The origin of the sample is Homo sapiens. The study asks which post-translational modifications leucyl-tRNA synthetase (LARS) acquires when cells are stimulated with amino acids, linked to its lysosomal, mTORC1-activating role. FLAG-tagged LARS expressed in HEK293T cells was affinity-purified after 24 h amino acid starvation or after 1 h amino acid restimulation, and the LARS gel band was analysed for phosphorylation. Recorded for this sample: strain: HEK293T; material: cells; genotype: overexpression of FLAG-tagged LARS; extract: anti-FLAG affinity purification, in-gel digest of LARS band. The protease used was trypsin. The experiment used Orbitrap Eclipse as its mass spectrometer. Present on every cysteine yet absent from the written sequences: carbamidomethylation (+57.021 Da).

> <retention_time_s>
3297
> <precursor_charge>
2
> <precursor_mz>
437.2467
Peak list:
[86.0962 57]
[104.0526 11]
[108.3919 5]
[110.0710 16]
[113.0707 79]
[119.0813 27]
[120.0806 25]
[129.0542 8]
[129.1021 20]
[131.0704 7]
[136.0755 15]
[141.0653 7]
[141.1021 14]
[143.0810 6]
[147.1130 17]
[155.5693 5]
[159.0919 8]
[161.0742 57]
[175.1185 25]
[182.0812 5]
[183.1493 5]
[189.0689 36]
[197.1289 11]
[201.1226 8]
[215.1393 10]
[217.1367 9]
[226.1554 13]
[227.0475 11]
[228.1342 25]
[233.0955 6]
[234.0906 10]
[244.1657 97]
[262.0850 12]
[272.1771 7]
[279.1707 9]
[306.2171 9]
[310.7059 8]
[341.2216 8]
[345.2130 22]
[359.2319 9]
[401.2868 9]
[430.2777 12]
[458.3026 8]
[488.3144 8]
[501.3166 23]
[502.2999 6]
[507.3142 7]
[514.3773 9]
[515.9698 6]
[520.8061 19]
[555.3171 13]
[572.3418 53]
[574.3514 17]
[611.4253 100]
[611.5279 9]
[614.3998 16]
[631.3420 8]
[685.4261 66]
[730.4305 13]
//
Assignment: MGINIPTK
Chance of being right: 90%
Other possibilities: MGINITPK, 10%
PTMs: none
Molecular formula: C38H68N10O11S
Monoisotopic mass: 872.4790 Da
Precursor error: -0.1 ppm
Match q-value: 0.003
Source protein: Amidophosphoribosyltransferase (PPAT, Q06203)
Species: Homo sapiens
Specificity: one end was not made by the enzyme
Order not shown by the fragments: M1-G2, P6-T7
Peak assignments under the best match:
- 86.0962: immonium L/I
- 104.0526: immonium M
- 129.1021: y1-H2O
- 147.1130: y1
- 161.0742: a2
- 189.0689: b2
- 341.2216: INI internal
- 345.2130: y3
- 458.3026: y4
- 555.3171: y5-NH3
- 572.3418: y5
- 685.4261: y6